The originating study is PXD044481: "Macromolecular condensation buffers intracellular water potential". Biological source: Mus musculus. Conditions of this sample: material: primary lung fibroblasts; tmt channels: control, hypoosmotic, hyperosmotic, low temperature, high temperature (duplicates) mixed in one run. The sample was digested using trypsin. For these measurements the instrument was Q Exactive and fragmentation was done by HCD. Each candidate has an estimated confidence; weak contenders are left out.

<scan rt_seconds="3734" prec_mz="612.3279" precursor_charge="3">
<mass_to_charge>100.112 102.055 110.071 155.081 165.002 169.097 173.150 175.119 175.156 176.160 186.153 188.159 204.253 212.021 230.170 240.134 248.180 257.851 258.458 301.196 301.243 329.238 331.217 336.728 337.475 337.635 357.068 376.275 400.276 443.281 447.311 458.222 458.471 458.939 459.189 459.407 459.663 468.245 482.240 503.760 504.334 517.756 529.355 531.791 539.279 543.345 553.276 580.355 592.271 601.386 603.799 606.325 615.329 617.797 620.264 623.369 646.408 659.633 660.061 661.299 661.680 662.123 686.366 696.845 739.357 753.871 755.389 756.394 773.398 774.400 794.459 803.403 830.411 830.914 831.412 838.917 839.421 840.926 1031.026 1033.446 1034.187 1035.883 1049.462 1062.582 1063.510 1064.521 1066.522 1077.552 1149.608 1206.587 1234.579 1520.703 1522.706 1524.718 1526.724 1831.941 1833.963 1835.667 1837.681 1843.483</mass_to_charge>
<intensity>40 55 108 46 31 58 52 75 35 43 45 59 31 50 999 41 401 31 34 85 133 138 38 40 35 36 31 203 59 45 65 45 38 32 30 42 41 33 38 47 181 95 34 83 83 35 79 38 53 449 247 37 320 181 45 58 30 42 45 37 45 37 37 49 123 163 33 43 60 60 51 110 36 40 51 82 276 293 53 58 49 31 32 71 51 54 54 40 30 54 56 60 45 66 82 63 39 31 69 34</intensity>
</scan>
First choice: [+229.1629]-VNGDASPAAAEPGAK[+229.1629] plus a sodium ion in place of a proton (+21.982 Da), site not determined
Est. probability: 0.90
Measured neutral mass: 1833.962 Da
Fragment annotation:
cleaved tag 230.17
int PAA 240.13
y4^2 301.20
a1 301.24
b1 329.24
y1 376.28
b2 443.28
y2 447.31
y3 504.33
y9^2 531.79
y4 601.39
precursor-18^3 606.33
b4 615.33
b5 686.37
y13^2 696.85
y14^2 753.87
b6-18 755.39
b6 773.40
b6 M+1 774.40
y9 1062.58
y10 1149.61
a11 1206.59
b11 1234.58